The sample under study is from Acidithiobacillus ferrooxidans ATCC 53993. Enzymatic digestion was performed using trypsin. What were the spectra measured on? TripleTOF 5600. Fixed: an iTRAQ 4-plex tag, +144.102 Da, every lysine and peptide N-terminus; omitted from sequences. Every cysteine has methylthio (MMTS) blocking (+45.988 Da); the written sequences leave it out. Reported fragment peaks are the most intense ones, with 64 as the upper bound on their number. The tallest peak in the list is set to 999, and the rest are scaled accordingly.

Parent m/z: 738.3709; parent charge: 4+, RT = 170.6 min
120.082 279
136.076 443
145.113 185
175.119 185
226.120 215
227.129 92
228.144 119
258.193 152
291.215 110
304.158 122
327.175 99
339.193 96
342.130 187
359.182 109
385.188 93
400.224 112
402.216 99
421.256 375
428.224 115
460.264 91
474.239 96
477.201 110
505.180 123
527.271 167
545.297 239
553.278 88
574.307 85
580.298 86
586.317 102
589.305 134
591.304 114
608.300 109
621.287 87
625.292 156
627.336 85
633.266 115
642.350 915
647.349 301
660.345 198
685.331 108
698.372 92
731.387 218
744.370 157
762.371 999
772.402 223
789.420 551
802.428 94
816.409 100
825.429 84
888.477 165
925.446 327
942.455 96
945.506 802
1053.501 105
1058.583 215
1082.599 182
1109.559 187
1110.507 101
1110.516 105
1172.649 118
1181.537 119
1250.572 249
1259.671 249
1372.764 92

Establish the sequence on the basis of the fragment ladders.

The precursor has m/z 738.3709 and charge 4+, which gives a neutral mass of 2949.454 Da.

Beginning at water plus a proton (19.018), read the y ions from the C-terminus:
y1 175.119: +156.101 = R
y2 304.158: +129.039 = E
y4 545.297: +241.139 = tentatively L/I + Q, order unknown
y5 642.350: +97.053 = P
y6 789.420: +147.070 = F
y7 888.477: +99.057 = V
y8 945.506: +57.029 = G
y9 1058.583: +113.077 = L/I
y11 1259.671: +201.088 = tentatively N + S, order unknown
y12 1372.764: +113.093 = L/I
The whole peptide (MH+) lies 1577.70 above the last y ion, matching a gap, not read here

The b series goes from the N-terminus, and its starting value is a proton (1.007):
b1 258.193: +257.186 = L/I with the terminal +144.10
b2 421.256: +163.063 = Y
b4 647.349: +226.093 = tentatively E + P, order unknown
b5 762.371: +115.022 = D
b6 925.446: +163.075 = Y
b7 1053.501: +128.055 = Q
b8 1110.516: +57.015 = G
b9 1181.537: +71.021 = A

b 1181.537 plus y 1372.764 differs from the neutral mass plus two protons by 397.17 = a gap, not read here

Result: LY{226.093}DYQGA{397.17}L{201.088}LGVFP{241.139}ER, incomplete where a mass is shown. I and L are not distinguished.

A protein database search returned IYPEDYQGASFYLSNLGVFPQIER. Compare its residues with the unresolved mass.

226.093: PE, 226.095 by calculation
397.17: SFY, 397.164 by calculation
201.088: SN, 201.075 by calculation
241.139: QI, 241.143 by calculation
Calculated mass 2949.467 Da; observed 2949.454 Da.

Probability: 99%
Assignments:
- 120.082: immonium F
- 136.076: immonium Y
- 175.119: y1
- 258.193: b1
- 304.158: y2
- 342.130: int. PED
- 400.224: y3-NH3
- 421.256: b2
- 545.297: y4
- 642.350: y5
- 647.349: b4
- 744.370: b5-H2O
- 762.371: b5
- 772.402: y6-NH3
- 789.420: y6
- 888.477: y7
- 925.446: b6
- 945.506: y8
- 1053.501: b7
- 1058.583: y9
- 1110.516: b8
- 1172.649: y10
- 1181.537: b9
- 1250.572: b10-H2O
- 1259.671: y11
- 1372.764: y12